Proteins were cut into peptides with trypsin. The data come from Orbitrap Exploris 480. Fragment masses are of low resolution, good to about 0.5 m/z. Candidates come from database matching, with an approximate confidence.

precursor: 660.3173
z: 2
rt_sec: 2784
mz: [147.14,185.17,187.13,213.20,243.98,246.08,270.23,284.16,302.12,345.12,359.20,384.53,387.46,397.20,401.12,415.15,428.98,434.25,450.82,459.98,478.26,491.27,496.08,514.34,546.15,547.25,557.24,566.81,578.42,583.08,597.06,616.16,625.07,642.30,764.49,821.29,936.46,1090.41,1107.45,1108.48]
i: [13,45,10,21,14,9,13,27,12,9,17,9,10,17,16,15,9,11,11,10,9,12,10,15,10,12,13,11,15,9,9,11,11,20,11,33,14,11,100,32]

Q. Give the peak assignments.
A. 1107.45 [y11]; 185.17 [a2]; 821.29 [y8]; 1108.48 [y11 13C]; 213.20 [b2]; 578.42 [y5]; 936.46 [y9]; 270.23 [b3]; 147.14 [y1]; 491.27 [y4]; 764.49 [y7]

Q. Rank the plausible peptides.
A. IVGNDGGESC[Carbamidomethyl]ALK
Estimated confidence: almost certain, 99%

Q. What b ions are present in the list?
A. b2 and b3.

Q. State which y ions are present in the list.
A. y1, y4, y5, y7, y8, y9 and y11.

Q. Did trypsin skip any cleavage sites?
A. Zero.

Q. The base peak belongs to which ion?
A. m/z 1107.45 = y11; the last 11 residues (GNDGGESCALK), charge 1+.